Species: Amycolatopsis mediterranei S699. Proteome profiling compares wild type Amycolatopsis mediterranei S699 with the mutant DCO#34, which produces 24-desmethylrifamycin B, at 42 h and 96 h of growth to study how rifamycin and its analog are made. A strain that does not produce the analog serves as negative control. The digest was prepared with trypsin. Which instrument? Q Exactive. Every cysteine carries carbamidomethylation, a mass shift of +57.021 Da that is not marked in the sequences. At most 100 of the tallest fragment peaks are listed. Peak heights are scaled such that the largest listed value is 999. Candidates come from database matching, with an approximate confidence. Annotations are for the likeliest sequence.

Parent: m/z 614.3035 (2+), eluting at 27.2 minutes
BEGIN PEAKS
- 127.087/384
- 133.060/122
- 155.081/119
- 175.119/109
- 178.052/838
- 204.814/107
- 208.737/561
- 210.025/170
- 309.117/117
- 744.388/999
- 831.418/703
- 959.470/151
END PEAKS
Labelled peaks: 744.388 [y6] | 831.418 [y7] | 127.087 [a2] | 959.470 [y8] | 155.081 [b2] | 175.119 [y1]
Match: GPNQSPTELER
Conf.: 99%
Modified residues: none | Chemical formula: C50H82N16O20 | Precursor error: +2.7 ppm | Source protein: N-acetylmuramoyl-L-alanine amidase (RAM_47970, A0A9R0UH06) | Location: 227-237 | Taxon: Amycolatopsis mediterranei | Observed mass: 1226.592 Da